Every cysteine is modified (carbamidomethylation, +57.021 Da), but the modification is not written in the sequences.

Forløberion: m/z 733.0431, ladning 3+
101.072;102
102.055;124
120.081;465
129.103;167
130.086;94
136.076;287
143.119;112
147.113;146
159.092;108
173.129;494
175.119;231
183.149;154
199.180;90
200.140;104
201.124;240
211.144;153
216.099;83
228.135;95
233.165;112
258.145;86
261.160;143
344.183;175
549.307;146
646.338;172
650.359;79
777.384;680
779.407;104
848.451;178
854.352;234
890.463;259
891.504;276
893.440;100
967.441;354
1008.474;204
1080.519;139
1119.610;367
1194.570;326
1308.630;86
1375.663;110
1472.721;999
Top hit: SLEEEHEILNLLMEQELK
Match probability: 99%
Monoisotopic mass: 2196.0984 Da
Intensity explained: 41%
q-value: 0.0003
Protein match: Uncharacterized protein (Tb11.01.6610, Q381T8)
Taxon: Trypanosoma brucei
Neutral mass: 2196.107 Da
Order not fixed by the main ion series: S1-L2, E3-E7, E14-L17
Fragment annotation:
101.072;102 [Imm-Q]
102.055;124 [Imm-E]
120.081;465 [unassigned]
129.103;167 [y1-H2O]
130.086;94 [y1-NH3]
136.076;287 [unassigned]
143.119;112 [unassigned]
147.113;146 [y1]
159.092;108 [unassigned]
173.129;494 [a2]
175.119;231 [unassigned]
183.149;154 [unassigned]
199.180;90 [unassigned]
200.140;104 [unassigned]
201.124;240 [b2]
211.144;153 [unassigned]
216.099;83 [unassigned]
228.135;95 [unassigned]
233.165;112 [unassigned]
258.145;86 [unassigned]
261.160;143 [unassigned]
344.183;175 [unassigned]
549.307;146 [unassigned]
646.338;172 [y5]
650.359;79 [unassigned]
777.384;680 [y6]
779.407;104 [unassigned]
848.451;178 [unassigned]
854.352;234 [b7]
890.463;259 [y7]
891.504;276 [unassigned]
893.440;100 [unassigned]
967.441;354 [b8]
1008.474;204 [unassigned]
1080.519;139 [b9]
1119.610;367 [unassigned]
1194.570;326 [b10]
1308.630;86 [unassigned]
1375.663;110 [unassigned]
1472.721;999 [unassigned]

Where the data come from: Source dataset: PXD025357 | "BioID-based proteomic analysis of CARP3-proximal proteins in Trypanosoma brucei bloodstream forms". The sample was taken from Trypanosoma brucei. The sample: material: cells; time: bloodstream form. The proteins had been digested by trypsin. MS used: Q Exactive. These are deconvoluted peaks, so an ion of higher charge, the precursor included, can appear at its 1+ m/z.